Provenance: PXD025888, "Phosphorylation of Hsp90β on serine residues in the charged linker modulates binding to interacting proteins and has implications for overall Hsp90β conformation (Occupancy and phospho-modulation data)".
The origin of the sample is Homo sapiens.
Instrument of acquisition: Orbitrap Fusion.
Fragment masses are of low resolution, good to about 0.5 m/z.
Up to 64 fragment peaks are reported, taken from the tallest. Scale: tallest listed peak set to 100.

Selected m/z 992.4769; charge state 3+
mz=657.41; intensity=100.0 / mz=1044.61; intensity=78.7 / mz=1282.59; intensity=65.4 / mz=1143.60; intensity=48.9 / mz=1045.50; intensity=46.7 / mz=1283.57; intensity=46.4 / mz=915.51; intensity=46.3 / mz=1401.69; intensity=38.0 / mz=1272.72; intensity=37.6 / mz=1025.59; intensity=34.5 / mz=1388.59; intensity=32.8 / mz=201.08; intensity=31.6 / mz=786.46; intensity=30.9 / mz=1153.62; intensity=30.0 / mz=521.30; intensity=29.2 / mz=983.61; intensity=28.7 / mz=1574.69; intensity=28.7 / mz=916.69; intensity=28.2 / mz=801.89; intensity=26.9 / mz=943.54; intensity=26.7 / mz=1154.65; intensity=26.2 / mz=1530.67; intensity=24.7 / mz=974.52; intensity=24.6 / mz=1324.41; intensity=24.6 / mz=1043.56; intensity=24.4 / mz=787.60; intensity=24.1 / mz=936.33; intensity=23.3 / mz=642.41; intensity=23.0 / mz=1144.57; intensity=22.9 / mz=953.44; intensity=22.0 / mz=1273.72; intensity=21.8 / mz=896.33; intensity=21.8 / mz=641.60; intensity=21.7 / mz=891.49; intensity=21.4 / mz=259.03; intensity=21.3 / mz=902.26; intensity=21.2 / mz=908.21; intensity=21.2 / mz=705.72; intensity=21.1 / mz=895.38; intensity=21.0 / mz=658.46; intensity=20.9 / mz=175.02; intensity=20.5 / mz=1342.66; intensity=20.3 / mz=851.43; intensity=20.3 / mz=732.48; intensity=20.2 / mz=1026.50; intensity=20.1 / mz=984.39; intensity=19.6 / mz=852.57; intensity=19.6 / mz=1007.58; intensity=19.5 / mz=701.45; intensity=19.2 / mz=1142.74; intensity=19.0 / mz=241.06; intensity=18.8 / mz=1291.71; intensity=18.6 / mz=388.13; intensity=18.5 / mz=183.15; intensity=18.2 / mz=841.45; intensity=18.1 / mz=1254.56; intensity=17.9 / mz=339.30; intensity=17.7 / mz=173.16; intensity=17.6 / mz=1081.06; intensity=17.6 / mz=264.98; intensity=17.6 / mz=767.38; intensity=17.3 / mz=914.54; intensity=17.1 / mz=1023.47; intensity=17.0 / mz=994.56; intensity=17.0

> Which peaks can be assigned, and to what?
657.41 is y6, 786.46 is y7 +E, 915.51 is y8 +E, 1044.61 is y9 +E, 1143.60 is y10 +V, 1272.72 is y11 +E, 1401.69 is y12 +E, 701.45 is y12++, 1530.67 is y13 +E, 1388.59 is y23++, 201.08 is b2 +VT, 767.38 is b7, 896.33 is b8 +E, 1025.59 is b9 +E, 1153.62 is b10 +Q, 1282.59 is b11 +E, 1574.69 is b13 +YE, 1291.71 is b21++, 183.15 is b2-H2O, 1007.58 is b9-H2O, 173.16 is a2, 1254.56 is a11 or y11-H2O, 658.46 is y6 M+1, 916.69 is y8 M+1, 1045.50 is y9 M+1, 1144.57 is y10 M+1, 1154.65 is b10 M+1, 1273.72 is y11 M+1, 1283.57 is b11 M+1

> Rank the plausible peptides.
VTEGTIR[Label:13C(6)15N(4)]EEQEYEEEVEEEPR[Label:13C(6)15N(4)]PAAK[Label:13C(6)15N(2)]
How sure: very strong, 99%

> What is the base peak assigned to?
The ion y6 accounts for m/z 657.41: the last 6 residues (PRPAAK), charge 1+.

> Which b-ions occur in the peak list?
b2, b7, b8, b9, b10, b11, b13 and b21.